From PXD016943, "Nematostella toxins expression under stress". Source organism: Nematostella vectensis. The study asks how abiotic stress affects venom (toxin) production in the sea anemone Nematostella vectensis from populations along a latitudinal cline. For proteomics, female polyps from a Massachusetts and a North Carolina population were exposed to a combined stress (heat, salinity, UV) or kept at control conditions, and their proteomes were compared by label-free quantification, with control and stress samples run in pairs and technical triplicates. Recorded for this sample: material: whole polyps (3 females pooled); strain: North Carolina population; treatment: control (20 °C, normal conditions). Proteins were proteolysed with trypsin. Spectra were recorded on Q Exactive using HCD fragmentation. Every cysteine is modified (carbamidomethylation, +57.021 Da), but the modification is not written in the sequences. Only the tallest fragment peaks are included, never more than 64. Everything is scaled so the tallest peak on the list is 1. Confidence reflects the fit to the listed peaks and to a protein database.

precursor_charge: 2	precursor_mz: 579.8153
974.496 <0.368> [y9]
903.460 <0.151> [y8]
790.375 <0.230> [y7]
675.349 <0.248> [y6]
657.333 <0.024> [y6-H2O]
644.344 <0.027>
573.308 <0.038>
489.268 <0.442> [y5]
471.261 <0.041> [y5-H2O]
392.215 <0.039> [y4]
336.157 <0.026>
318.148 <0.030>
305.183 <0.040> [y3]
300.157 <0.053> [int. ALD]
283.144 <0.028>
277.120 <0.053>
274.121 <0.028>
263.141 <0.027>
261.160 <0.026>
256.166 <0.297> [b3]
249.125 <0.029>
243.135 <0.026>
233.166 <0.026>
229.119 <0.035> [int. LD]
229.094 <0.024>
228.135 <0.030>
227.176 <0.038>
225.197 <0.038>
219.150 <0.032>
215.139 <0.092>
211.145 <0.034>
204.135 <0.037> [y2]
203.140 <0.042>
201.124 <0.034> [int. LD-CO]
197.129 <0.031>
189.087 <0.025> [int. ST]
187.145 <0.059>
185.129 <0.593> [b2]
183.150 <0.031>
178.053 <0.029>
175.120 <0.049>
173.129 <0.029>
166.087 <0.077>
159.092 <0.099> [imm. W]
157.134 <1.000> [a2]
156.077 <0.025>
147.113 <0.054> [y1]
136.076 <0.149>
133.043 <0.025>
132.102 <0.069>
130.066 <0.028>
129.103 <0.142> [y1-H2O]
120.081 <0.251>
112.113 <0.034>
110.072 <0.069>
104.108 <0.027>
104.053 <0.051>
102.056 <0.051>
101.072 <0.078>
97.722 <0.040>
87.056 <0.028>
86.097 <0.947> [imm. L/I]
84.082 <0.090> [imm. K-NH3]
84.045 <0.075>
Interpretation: AIALDWPSTGK
Certainty: 99%
Molecular formula: C53H83N13O16; Calculated monoisotopic mass: 1157.6081 Da; Mass error: +6.9 ppm; Intensity explained: 71%; Cleavages seen: 9 of 10; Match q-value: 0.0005; Source protein: alpha-L-fucosidase (NEMVEDRAFT_v1g158453, A7RGT0); Position in protein: 386-396; Taxon: Nematostella vectensis; Precursor neutral mass: 1157.616 Da; Residues the ladder does not order: A1-I2